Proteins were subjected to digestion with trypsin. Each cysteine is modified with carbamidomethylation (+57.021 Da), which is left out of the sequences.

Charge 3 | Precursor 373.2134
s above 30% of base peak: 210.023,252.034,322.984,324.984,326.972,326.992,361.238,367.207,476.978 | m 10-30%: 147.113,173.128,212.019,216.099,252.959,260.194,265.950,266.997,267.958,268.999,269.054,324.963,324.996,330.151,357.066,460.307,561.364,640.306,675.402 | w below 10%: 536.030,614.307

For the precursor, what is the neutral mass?
The expression (m/z − 1.00728) × 3 evaluates to 1116.618 Da.

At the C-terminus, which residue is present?
K (lysine).

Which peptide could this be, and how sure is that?
- NTNLNTVTLK [0.99]

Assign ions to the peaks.
y3+ 361.238
p-H2O+++ 367.207
y4+ 460.307
b2+ 216.099
y5+ 561.364
y1+ 147.113
y2+ 260.194
y6+ 675.402
b6-H2O+ 640.306

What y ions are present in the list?
y1, y2, y3, y4, y5 and y6.

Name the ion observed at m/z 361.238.
That peak, m/z 361.238, is y3+: the last 3 residues (TLK), charge 1+.

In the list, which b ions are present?
b2.

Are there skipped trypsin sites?
None.